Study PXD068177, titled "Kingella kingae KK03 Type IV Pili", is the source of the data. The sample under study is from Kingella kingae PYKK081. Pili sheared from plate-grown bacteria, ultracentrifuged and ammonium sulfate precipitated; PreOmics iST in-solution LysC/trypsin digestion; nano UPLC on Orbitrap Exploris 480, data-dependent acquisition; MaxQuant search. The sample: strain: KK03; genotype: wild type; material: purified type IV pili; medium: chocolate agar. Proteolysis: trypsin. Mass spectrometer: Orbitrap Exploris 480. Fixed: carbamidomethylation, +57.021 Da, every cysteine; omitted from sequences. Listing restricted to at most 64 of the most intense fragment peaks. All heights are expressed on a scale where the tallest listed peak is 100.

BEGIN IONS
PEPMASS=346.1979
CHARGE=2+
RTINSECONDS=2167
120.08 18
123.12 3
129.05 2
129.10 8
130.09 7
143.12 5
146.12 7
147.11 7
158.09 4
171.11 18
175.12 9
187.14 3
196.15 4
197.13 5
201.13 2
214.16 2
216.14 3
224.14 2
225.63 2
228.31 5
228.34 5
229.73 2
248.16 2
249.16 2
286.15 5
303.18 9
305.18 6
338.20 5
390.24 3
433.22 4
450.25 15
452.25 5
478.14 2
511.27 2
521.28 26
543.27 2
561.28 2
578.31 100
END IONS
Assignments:
y6 578.31
y5 521.28
b2 171.11
imm F 120.08
y4 450.25
y1 175.12
y3 303.18
y3-NH3 286.15
a2 143.12
y4-NH3 433.22
y1-NH3 158.09
y6-NH3 561.28
a3 214.16
b3-H2O 224.14
y4²⁺ 225.63
ID: IGAFGAR
How sure: high
Modifications: none
Formula: C31H50N10O8
Mass error: -0.1 ppm
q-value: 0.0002
Stretches of unproven order: G5-A6